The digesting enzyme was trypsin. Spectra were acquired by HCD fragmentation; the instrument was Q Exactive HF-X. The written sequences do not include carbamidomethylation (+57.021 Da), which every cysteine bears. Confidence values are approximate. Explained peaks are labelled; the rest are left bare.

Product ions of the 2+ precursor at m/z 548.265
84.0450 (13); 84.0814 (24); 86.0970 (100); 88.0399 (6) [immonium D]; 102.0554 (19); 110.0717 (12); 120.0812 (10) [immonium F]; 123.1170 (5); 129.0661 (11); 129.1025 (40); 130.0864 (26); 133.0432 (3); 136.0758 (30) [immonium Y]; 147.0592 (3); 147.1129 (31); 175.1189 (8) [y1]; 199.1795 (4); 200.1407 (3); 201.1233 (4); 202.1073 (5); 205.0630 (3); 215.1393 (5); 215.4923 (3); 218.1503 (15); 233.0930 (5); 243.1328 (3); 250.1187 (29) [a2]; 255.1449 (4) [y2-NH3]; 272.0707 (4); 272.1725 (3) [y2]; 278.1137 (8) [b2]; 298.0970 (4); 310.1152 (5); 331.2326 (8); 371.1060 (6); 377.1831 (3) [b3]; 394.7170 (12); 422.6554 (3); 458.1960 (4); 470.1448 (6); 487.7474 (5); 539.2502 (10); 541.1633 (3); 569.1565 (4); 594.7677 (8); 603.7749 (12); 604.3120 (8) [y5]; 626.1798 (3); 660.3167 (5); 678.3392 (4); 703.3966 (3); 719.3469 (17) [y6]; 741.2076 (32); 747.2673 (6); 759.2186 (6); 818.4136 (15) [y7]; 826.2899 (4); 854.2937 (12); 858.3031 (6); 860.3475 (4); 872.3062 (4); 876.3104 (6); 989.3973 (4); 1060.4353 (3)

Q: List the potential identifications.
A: NYVDFNAPR
P(correct): 0.99

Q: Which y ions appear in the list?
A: y1, y2, y5, y6 and y7.

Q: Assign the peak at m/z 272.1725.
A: Identity of m/z 272.1725: y2 - the last 2 residues (PR), charge 1+.